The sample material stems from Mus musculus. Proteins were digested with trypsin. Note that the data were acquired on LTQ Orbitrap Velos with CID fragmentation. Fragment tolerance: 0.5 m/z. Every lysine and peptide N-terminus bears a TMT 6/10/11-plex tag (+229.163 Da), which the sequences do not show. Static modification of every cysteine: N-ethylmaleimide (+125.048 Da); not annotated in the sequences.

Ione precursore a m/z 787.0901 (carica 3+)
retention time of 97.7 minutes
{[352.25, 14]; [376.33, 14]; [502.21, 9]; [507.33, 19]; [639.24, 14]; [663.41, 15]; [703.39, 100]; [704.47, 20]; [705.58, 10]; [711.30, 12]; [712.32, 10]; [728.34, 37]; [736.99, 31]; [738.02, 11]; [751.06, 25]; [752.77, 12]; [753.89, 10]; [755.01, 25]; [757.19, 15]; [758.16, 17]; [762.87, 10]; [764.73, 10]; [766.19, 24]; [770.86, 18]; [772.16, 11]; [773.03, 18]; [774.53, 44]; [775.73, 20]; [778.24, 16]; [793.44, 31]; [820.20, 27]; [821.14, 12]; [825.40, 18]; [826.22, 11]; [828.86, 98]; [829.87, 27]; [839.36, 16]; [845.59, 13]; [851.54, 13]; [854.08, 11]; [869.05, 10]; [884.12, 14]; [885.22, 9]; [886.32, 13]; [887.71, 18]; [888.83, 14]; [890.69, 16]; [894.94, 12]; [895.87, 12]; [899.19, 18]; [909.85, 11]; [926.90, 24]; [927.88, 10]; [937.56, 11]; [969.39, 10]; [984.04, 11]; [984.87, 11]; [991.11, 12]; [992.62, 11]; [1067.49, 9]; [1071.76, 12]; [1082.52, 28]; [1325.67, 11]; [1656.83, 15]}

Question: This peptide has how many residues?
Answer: The peptide has 17 residues.

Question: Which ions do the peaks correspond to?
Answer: y1 = 376.33; y2 = 507.33; y4 = 703.39; y5 = 774.53; y6 = 887.71; y9^2 = 639.24; b7 = 969.39; b8 = 1082.52; b10 = 1325.67; b10^2 = 663.41; b11^2 = 736.99; b12^2 = 793.44; b13 = 1656.83; b13^2 = 828.86; b15^2 = 926.90; b11-18^2 = 728.34; y12^2 or b13-18^2 = 820.20; b16^2 or y15-18^2 = 992.62; y4+i = 704.47; y5+i = 775.73

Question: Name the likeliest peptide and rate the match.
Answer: AGFSETFLNEM[+15.9949]IAPVMK, confident